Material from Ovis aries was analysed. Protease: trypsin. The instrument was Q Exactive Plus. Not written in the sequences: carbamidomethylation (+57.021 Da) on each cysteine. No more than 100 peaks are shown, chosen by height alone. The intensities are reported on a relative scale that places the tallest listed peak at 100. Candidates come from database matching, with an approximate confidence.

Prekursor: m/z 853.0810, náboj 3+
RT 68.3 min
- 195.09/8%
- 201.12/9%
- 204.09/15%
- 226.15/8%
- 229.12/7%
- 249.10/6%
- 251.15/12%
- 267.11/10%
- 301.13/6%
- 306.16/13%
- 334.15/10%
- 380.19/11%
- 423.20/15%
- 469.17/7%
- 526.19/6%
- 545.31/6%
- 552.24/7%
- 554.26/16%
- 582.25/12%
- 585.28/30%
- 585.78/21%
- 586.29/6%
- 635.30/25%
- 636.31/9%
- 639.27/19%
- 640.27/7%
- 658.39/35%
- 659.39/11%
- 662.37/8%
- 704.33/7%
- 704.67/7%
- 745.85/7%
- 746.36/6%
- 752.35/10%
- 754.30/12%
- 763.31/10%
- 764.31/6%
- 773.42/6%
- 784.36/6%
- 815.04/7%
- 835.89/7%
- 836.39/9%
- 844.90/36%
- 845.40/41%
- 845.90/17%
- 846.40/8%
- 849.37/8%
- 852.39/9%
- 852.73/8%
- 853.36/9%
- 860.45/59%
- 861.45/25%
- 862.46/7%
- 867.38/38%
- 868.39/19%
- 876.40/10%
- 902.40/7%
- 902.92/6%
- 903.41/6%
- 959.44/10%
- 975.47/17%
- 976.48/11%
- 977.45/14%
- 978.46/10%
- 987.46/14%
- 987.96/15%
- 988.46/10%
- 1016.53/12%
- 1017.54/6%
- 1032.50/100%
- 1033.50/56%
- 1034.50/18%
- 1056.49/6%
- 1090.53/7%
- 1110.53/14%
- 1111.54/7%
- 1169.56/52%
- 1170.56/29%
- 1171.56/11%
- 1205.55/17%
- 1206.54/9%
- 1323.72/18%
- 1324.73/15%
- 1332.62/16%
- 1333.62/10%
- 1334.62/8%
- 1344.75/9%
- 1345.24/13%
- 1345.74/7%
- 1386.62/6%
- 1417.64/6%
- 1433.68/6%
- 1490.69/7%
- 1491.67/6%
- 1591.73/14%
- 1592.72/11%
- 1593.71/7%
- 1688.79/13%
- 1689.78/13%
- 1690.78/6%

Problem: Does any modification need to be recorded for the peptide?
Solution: No, none to report.

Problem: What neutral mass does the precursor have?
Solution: 2556.221 Da. Working: subtract the proton mass 1.00728 from the m/z, then multiply by 3.

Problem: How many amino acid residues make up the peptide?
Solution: The peptide has 21 residues.

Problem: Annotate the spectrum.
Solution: y5 = 635.30 | y7 +PK = 860.45 | b6 = 763.31 | b7 +L = 876.40 | b8 +T = 977.45 | b9 +L = 1090.53 | b10 +D = 1205.55 | b8-H2O = 959.44 | b12-H2O = 1417.64 | y5 M+1 = 636.31 | b6 M+1 = 764.31 | y7 M+1 = 861.45 | y7 M+2 = 862.46 | b8 M+1 = 978.46

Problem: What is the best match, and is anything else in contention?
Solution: RPCFSDLTLDETYVPKPFDEK [very high]

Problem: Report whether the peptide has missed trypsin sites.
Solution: The peptide contains none.